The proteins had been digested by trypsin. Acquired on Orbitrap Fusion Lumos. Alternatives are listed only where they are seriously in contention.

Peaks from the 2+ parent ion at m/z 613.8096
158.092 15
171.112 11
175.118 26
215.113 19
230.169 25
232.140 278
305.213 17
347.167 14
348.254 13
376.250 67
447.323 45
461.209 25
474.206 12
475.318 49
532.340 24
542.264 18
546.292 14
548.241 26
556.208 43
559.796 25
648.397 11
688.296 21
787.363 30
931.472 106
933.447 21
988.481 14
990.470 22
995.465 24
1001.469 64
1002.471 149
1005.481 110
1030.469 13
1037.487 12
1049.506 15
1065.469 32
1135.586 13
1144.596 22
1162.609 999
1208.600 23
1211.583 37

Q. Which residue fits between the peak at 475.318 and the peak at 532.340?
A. Gap 57.022: glycine (G), residue mass 57.021.

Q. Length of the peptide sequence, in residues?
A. Length: 9 residues.

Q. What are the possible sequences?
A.
1) [+304.2071]-AVGM[+15.9949]SNDGR: near certain

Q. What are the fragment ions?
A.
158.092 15 y1-NH3
171.112 11 unknown
175.118 26 y1
215.113 19 y2-NH3
230.169 25 unknown
232.140 278 y2
305.213 17 cleaved tag
347.167 14 y3
348.254 13 a1
376.250 67 b1
447.323 45 a2
461.209 25 y4
474.206 12 unknown
475.318 49 b2
532.340 24 b3
542.264 18 unknown
546.292 14 unknown
548.241 26 y5
556.208 43 unknown
559.796 25 unknown
648.397 11 unknown
688.296 21 y7-CH4SO
787.363 30 y8-CH4SO
931.472 106 b7-CH4SO
933.447 21 unknown
988.481 14 unknown
990.470 22 unknown
995.465 24 unknown
1001.469 64 unknown
1002.471 149 unknown
1005.481 110 unknown
1030.469 13 unknown
1037.487 12 unknown
1049.506 15 unknown
1065.469 32 unknown
1135.586 13 unknown
1144.596 22 unknown
1162.609 999 unknown
1208.600 23 unknown
1211.583 37 unknown

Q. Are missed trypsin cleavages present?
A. No site was missed.

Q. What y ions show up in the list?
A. y1, y2, y3, y4 and y5.

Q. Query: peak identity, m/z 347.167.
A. The ion y3 accounts for m/z 347.167: the last 3 residues (DGR), charge 1+.

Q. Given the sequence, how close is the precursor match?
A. Taking 613.8096 as the calculated m/z, the error equals +0.1 ppm.